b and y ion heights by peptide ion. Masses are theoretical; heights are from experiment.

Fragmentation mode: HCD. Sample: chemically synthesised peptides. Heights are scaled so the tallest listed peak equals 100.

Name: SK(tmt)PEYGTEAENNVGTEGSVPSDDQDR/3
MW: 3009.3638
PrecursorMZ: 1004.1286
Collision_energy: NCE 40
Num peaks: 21
175.12 52 y1
290.15 5 y2
418.20 48 y3
445.30 100 b2
533.23 46 y4
561.29 7 b8²⁺
648.26 4 y5
671.39 25 b4
735.29 9 y6
832.34 98 y7
834.46 9 b5
891.48 8 b6
931.41 5 y8
992.53 7 b7
1018.44 6 y9
1075.47 23 y10
1121.57 17 b8
1192.60 7 b9
1204.51 9 y11
1305.56 7 y12
1362.58 29 y13

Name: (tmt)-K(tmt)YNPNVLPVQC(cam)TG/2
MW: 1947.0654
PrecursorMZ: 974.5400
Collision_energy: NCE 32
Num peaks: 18
177.09 9 y2
337.12 11 y3
465.18 11 y4
587.43 15 b1
587.85 100 b6²⁺
644.39 89 b7²⁺
661.30 31 y6
692.92 4 b8²⁺
742.46 8 b9²⁺
750.49 8 b2
774.38 6 y7
806.48 4 b10²⁺
864.53 26 b3
961.59 2 b4
1075.63 18 b5
1174.70 30 b6
1287.78 36 b7
1483.90 3 b9

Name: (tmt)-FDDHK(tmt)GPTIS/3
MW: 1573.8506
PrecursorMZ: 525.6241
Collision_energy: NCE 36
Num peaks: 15
110.07 26 imm(H)
219.13 6 y2
372.68 35 b4²⁺
377.24 6 b1
417.23 6 y4
474.26 3 y5
484.79 6 y7²⁺
492.27 59 b2
542.30 12 y8²⁺
551.31 100 b5²⁺
579.82 71 b6²⁺
607.29 76 b3
678.87 9 b8²⁺
744.35 9 b4
831.51 9 y6

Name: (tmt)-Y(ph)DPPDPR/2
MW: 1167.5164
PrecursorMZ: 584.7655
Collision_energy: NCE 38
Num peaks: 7
175.12 11 y1
272.17 100 y2
473.20 5 b1
581.30 7 y5
588.23 46 b2
685.28 1 b3
897.36 19 b5

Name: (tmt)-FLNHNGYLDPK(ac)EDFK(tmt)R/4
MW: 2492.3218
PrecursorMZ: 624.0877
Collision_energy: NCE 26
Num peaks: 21
175.12 3 y1
340.23 11 y3²⁺
371.22 30 b4²⁺
397.74 5 y4²⁺
428.24 48 b5²⁺
456.75 23 b6²⁺
490.32 3 b2
524.28 8 b11³⁺
538.28 14 b7²⁺
594.82 4 b8²⁺
595.84 100 y7²⁺
604.37 29 b3
630.66 7 y13³⁺
652.34 34 b9²⁺
653.35 28 y8²⁺
709.90 34 y9²⁺
741.42 7 b4
791.43 12 y10²⁺
819.94 44 y11²⁺
876.96 22 y12²⁺
907.95 2 b13²⁺